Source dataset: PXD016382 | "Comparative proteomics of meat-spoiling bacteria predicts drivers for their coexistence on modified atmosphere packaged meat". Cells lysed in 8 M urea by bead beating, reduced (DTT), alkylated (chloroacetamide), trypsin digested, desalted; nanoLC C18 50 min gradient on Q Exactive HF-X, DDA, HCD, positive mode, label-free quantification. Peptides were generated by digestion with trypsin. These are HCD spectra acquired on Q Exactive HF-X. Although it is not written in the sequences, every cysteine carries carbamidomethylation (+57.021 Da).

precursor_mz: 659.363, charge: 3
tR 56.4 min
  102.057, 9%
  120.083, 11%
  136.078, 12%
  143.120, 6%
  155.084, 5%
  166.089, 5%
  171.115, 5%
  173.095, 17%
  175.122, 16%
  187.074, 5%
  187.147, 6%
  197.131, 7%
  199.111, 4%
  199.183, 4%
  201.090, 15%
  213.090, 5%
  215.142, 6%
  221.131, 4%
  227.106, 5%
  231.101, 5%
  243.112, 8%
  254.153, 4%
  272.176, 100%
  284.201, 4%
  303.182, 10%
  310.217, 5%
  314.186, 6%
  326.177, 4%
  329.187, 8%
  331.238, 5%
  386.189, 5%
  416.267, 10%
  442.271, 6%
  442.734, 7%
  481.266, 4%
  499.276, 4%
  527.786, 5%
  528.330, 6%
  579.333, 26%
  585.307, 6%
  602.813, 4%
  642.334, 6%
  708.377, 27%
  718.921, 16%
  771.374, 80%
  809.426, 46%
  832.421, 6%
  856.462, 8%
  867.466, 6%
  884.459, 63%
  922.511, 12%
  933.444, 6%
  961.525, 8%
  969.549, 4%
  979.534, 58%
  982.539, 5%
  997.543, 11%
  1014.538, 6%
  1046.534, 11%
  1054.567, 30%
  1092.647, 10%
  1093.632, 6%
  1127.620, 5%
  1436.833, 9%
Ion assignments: y_1 = 175.12, y_2 = 303.18, y_3 = 416.27, y_4 = 579.33, y_5 = 708.38, y_6 = 809.43, y_7 = 922.51, y_8 = 979.53, b_5 = 585.31, b_6 = 642.33, b_7 = 771.37, b_7++ = 386.19, b_8 = 884.46, b_8++ = 442.73, b_9 = 997.54, b_9++ = 499.28, b_10 = 1054.57, b_10++ = 527.79, y_8-H2O = 961.53, y_8-H2O++ = 481.27, b_2-NH3++ = 120.08, a_8 = 856.46, a_9 = 969.55, int(LG-CO) = 143.12, int(LG) = 171.12, int(EA-CO) = 173.10, int(GE) = 187.07, int(LT-CO) = 187.15, int(LT-H2O) = 197.13, int(EA) = 201.09, int(TE-H2O) = 213.09, int(LT) = 215.14, int(TE) = 231.10, int(ILG) = 284.20, imm E = 102.06, imm Y = 136.08
Best hit: RVEEAGEILGLTEYLQR - 99%
Mods: none
Monoisotopic mass: 1975.0375 Da
Explained intensity: 68%
Backbone bonds with an ion: 12 of 16
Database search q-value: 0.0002
Observed mass: 1975.067 Da